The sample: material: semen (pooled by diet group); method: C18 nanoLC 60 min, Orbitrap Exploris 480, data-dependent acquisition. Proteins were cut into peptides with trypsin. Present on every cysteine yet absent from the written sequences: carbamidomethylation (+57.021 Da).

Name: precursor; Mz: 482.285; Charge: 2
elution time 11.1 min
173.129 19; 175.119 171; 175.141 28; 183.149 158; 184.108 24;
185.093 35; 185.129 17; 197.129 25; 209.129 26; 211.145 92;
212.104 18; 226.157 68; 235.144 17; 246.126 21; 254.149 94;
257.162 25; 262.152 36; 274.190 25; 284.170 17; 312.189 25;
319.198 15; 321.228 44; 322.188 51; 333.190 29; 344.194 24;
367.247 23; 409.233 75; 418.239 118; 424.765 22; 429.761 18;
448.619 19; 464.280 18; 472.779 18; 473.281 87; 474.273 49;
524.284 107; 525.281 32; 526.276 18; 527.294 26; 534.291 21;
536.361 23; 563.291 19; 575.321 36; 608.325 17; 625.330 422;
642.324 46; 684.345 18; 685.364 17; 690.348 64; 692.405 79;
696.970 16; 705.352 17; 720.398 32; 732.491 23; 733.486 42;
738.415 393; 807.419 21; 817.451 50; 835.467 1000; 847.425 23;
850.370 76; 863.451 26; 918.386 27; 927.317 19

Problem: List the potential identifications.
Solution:
#1 KPLTSYVR (confidence 0.99)

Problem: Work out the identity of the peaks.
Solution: 175.12 -> y(1) +R | 274.19 -> y(2) +V | 524.28 -> y(4) +SY | 625.33 -> y(5) +T | 738.42 -> y(6) +L | 835.47 -> y(7) +P | 418.24 -> y(7)^2+ | 226.16 -> b(2) +KP | 257.16 -> y(2)-17 | 720.40 -> y(6)-18 | 817.45 -> y(7)-18 | 409.23 -> y(7)-18^2+ | 209.13 -> b(2)-17 | 321.23 -> b(3)-18 | 473.28 -> parent-18^2+ | 183.15 -> int(PL-28) | 211.15 -> int(PL)

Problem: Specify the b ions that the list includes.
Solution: b2.

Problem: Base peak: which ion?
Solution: The peak at m/z 835.467 belongs to y(7), i.e. the last 7 residues (PLTSYVR), charge 1+.

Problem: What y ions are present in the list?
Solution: y1, y2, y4, y5, y6 and y7.